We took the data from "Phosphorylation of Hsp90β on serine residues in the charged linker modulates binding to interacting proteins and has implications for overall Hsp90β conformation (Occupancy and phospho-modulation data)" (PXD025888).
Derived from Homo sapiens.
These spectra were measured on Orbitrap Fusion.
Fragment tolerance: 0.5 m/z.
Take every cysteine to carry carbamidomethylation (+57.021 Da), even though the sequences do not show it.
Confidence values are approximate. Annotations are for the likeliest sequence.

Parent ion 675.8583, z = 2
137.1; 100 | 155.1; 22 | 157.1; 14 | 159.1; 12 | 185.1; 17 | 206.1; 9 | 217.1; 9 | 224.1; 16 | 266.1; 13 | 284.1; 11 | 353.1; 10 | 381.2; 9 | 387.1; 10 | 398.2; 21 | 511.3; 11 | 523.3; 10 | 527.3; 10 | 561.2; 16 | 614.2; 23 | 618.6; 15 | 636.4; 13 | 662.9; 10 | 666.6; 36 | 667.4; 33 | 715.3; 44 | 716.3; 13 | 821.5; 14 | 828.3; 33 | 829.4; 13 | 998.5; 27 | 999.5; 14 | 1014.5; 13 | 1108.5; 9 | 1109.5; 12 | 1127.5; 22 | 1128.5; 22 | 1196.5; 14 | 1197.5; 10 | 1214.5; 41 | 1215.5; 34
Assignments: 155.1 -> y1+; 284.1 -> y2+; 398.2 -> y3+; 527.3 -> y4+; 614.2 -> y5+; 715.3 -> y6+; 828.3 -> y7+; 998.5 -> y9+; 1127.5 -> y10+; 1214.5 -> y11+; 224.1 -> b2+; 353.1 -> b3+; 523.3 -> b5+; 636.4 -> b6+; 1196.5 -> b11+; 137.1 -> y1-H2O+; 266.1 -> y2-H2O+; 381.2 -> y3-NH3+; 1109.5 -> y10-H2O+; 206.1 -> b2-H2O+; 666.6 -> parent-H2O++; 716.3 -> y6+ 13C; 829.4 -> y7+ 13C; 999.5 -> y9+ 13C; 1215.5 -> y11+ 13C
Proposed peptide: K(+8)SEGLITSENEK(+8) (prob. 0.99)
Calculated monoisotopic mass: 1349.7009 Da; Precursor mass error: +0.8 ppm; Matched intensity: 73%; Bonds covered: 10 of 11; Protein's organism: Homo sapiens; Precursor neutral mass: 1349.702 Da